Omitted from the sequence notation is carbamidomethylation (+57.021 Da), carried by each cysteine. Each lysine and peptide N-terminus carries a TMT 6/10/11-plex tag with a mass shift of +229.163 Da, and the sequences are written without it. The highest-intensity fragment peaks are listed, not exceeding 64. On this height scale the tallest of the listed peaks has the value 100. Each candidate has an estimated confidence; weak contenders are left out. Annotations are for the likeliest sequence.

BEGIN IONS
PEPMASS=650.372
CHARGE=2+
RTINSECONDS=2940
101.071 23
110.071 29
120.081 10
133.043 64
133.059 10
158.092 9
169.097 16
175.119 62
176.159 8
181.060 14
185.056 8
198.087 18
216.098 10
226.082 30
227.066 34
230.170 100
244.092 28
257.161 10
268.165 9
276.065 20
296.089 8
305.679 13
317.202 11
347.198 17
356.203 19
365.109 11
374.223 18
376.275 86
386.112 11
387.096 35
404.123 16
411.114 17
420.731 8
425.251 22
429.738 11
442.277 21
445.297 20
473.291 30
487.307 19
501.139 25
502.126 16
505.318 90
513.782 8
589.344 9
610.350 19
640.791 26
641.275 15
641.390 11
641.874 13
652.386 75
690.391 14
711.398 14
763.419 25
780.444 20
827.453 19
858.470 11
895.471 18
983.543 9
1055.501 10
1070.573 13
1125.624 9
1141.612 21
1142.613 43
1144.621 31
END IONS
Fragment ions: y1 175.12 | y4 442.28 | y5 589.34 | y6 690.39 | y7 827.45 | y9 983.54 | b1 317.20 | b2 374.22 | b3 473.29 | b4 610.35 | b5 711.40 | b5²⁺ 356.20 | b6 858.47 | b6²⁺ 429.74 | b8²⁺ 513.78 | b9 1125.62 | y1-NH3 158.09 | y2-NH3 257.16 | y4-NH3 425.25 | b5-H2O²⁺ 347.20 | b6-H2O²⁺ 420.73 | a3 445.30 | internal PAV 268.17 | immonium H 110.07 | immonium F 120.08 | cleaved tag 230.17
Ranking:
* SGVHTFPAVR (almost certain)
Mods: only the fixed ones
Molecular formula: C56[13C]4H95N16[15N]O15
Monoisotopic mass: 1298.7298 Da
Explained intensity: 35%
Cleavages seen: 8 of 9
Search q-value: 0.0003
Stretches of unproven order: P7-A8

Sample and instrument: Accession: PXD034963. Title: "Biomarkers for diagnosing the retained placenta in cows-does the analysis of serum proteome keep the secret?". This one is from Bos taurus. Serum proteins (35 µg) reduced with DTT, alkylated with iodoacetamide, acetone-precipitated, trypsin-digested, TMT sixplex labelled with pooled internal standard; nanoLC on C18 50 cm column, 120 min gradient, Q Exactive DDA. Recorded for this sample: material: serum; time: 12-24 h after calving; mixed groups: retained placenta and physiologic puerperium samples plus pooled internal standard. enzyme=trypsin. The peptides were measured on Q Exactive.